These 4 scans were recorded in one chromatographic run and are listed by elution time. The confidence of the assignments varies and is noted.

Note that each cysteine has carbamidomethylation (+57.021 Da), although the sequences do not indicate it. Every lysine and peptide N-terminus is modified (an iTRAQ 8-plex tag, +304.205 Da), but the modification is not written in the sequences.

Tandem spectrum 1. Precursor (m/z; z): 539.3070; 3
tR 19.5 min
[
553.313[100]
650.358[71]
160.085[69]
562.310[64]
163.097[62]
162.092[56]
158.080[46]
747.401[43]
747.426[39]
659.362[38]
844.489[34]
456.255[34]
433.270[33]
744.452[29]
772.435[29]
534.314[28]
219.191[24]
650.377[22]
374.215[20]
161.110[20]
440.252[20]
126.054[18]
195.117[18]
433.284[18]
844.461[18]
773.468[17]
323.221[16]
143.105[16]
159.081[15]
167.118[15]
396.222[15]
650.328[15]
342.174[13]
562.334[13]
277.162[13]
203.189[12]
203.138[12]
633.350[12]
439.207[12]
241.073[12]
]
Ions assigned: y4 (456.255); y5 +P (553.313); y5++ (277.162); y6 +P (650.358); y7 +P (747.426); y7++ (374.215); y8 +P (844.461); b1 +Q (433.270); b2 +E (562.310); b3 +P (659.362); y3-NH3 (342.174); a2 (534.314)
First choice: QEPLPPPPPPSR [0.99]
Backbone bonds with an ion: 8 of 11
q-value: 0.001

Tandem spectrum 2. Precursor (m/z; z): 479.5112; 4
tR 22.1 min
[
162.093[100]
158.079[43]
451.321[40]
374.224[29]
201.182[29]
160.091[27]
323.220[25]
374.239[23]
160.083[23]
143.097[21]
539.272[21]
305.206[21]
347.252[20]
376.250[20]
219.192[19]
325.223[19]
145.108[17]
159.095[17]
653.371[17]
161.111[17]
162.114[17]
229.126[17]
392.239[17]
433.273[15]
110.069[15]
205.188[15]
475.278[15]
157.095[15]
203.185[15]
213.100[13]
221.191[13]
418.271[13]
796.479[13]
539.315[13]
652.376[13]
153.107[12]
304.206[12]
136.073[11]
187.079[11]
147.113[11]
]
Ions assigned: nothing assigned
First choice: unknown

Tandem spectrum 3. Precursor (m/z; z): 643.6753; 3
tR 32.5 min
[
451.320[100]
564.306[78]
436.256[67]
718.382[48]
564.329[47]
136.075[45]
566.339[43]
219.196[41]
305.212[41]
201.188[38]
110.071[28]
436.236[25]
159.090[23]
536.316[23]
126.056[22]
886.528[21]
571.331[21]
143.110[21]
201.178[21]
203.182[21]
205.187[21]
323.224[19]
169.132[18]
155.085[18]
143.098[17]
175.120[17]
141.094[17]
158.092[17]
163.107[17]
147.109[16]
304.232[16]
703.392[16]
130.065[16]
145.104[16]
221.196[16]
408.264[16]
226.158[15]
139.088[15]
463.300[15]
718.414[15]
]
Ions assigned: y1 +K (451.320); y1++ (226.158); y2 +D (566.339); b1 +M (436.256); b2 +Q (564.306); b4 +PG (718.382); a1 (408.264); a2 (536.316); tag ion (305.212)
First choice: MQPGPVFGNMDK [0.70]; else something unlisted [0.30]

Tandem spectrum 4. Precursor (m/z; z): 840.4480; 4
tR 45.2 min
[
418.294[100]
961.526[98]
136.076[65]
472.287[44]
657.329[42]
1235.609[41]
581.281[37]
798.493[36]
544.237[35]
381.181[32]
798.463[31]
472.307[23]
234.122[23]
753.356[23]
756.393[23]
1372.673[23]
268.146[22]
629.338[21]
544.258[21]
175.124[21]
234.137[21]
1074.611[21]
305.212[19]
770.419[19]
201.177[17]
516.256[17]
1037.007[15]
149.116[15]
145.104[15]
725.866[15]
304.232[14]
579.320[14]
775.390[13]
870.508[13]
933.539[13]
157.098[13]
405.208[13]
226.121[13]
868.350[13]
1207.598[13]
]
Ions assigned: y4 (581.281); y7 +DGD (868.350); y10++ +PNK (756.393); y15++ (1037.007); b1 +L (418.294); b5 (798.463); b6 +Y (961.526); b7 +I (1074.611); int(PPGEY) (544.237); immonium Y (136.076); tag ion (305.212)
First choice: LPPGEYILVPSTFEPNKDGDFCVR [0.90]
Backbone bonds with an ion: 8 of 23
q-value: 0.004

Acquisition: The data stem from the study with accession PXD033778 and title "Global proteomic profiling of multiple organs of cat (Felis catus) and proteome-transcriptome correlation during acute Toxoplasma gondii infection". Sample species: Felis catus. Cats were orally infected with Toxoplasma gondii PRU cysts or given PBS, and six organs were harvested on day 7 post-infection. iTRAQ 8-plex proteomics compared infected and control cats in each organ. Recorded for this sample: time: 7 days post-infection. The proteins had been digested by trypsin. MS/MS acquired on TripleTOF 5600.